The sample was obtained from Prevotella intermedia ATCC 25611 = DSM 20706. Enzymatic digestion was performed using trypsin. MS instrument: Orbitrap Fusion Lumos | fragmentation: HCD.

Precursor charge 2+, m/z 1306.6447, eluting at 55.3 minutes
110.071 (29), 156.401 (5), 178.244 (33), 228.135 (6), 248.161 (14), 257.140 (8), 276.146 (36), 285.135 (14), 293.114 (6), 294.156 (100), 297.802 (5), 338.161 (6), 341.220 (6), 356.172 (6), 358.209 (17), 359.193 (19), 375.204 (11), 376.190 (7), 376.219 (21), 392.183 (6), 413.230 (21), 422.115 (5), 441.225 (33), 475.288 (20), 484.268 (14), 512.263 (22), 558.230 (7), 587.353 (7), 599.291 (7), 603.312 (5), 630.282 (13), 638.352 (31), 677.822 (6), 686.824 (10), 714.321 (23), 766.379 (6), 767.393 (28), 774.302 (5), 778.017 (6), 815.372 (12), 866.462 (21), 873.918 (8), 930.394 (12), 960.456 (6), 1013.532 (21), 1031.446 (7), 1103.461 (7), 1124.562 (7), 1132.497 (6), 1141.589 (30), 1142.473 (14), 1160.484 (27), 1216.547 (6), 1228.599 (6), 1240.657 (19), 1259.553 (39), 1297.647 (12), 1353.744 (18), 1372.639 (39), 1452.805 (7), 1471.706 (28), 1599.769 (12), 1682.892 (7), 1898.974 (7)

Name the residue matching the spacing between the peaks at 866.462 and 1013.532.
Gap of 147.070 observed, consistent with residue mass 147.068 for phenylalanine (F).

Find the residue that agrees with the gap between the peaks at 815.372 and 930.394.
The gap comes to 115.022. The residue that fits is aspartate (D), residue mass 115.027.

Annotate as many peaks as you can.
248.161 y2+
376.219 y3+
475.288 y4+
638.352 y5+
767.393 y6+
866.462 y7+
1013.532 y8+
1141.589 y9+
1240.657 y10+
1353.744 y11+
1452.805 y12+
1682.892 y14+
1898.974 y16+
1228.599 y21++
294.156 b3+
441.225 b4+
512.263 b5+
599.291 b6+
714.321 b7+
815.372 b8+
930.394 b9+
1031.446 b10+
1160.484 b11+
1259.553 b12+
630.282 b12++
1372.639 b13+
686.824 b13++
1471.706 b14+
1599.769 b15+
873.918 b16++
358.209 y3-H2O+
359.193 y3-NH3+
1124.562 y9-NH3+
276.146 b3-H2O+
1142.473 b11-H2O+
677.822 b13-H2O++
413.230 a4+
484.268 a5+
1132.497 a11+
1297.647 p-H2O++
228.135 int(VQ)
257.140 int(HF-CO)
285.135 int(HF)
293.114 int(EY)
341.220 int(LVQ)
356.172 int(HFA)
375.204 int(VQF)
392.183 int(VEY)
110.071 imm. H

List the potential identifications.
  GVHFASDTDTEVLVQFVEYVQTK [high]

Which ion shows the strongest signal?
m/z 294.156 = b3+; the first 3 residues (GVH), charge 1+.

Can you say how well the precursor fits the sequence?
The calculated m/z equals 1306.6476; accordingly, the error equals -2.2 ppm.

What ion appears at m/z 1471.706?
m/z 1471.706 is identified as b14+, representing the first 14 residues (GVHFASDTDTEVLV), charge 1+.